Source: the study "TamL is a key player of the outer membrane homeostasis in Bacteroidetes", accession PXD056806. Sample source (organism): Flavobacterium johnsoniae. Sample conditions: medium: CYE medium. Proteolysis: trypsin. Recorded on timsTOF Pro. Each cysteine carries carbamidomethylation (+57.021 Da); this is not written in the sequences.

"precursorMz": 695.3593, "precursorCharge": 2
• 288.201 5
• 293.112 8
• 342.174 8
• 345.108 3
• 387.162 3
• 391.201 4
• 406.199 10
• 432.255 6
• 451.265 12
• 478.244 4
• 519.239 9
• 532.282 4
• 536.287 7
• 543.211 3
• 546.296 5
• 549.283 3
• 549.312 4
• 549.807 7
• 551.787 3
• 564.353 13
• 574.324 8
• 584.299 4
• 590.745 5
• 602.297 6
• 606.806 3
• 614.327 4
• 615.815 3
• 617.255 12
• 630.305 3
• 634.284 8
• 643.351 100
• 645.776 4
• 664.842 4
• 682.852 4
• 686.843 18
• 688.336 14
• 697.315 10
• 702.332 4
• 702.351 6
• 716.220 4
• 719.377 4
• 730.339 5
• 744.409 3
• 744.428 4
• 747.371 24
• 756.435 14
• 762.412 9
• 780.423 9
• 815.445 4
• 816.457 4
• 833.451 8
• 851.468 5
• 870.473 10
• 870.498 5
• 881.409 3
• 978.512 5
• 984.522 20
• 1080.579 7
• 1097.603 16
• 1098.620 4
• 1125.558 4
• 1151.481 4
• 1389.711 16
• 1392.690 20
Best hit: YELNNLPNGSLR - 0.99
Elemental formula: C60H96N18O20
Explained intensity: 54%
Protein match: Iron complex outermembrane recepter protein (SAMN05444388_101631, A0A1M5H058)
Observed mass: 1388.704 Da
Residues the ladder does not order: Y1-E2, G9-S10, L11-R12
Ion assignments:
288.201	y2+ +LR
432.255	y4+ +GS
546.296	y5+ +N
643.351	y6+ +P
756.435	y7+ +L
870.473	y8+ +N
984.522	y9+ +N
1097.603	y10+ +L
549.312	y10++
293.112	b2+ +YE
406.199	b3+ +L
634.284	b5+ +NN
747.371	b6+ +L
1080.579	y10-NH3+
617.255	b5-NH3+
730.339	b6-NH3+
686.843	precursor-NH3++
1389.711	precursor+
342.174	int(LNN)